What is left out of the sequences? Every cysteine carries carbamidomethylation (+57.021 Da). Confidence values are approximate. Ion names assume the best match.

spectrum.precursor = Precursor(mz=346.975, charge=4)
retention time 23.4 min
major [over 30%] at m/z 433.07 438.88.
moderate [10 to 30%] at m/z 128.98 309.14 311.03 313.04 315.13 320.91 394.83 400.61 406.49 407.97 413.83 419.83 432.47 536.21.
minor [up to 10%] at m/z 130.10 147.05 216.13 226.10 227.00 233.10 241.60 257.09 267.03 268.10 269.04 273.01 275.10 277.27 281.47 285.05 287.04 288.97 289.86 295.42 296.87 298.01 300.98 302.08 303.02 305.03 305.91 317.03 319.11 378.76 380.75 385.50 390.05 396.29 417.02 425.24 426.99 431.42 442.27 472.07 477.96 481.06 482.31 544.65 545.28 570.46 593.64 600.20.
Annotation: 147.05 y1 +K; 431.42 y4 +GKV; 545.28 y9^2+; 406.49 y10^3+ +K; 438.88 y11^3+ +P; 425.24 b4; 319.11 b8^3+; 413.83 b7^2+ or b11^3+
Assignment: APKKKWSKGKVK
Estimated confidence: 99%
Intensity explained: 24%
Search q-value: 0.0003
Order not shown by the fragments: K5-K8, G9-V11

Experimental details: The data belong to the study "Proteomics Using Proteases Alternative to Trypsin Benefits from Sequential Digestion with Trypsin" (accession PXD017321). The origin of the sample is Schizosaccharomyces pombe OY26. Sample conditions: strain: oy26; material: whole cell lysate; extract: in-gel digest with AspN. Proteins were cut into peptides with Asp-N. Precursors were fragmented using CID; instrument: LTQ Orbitrap Elite. Low-resolution MS/MS; allow 0.5 m/z on fragment masses.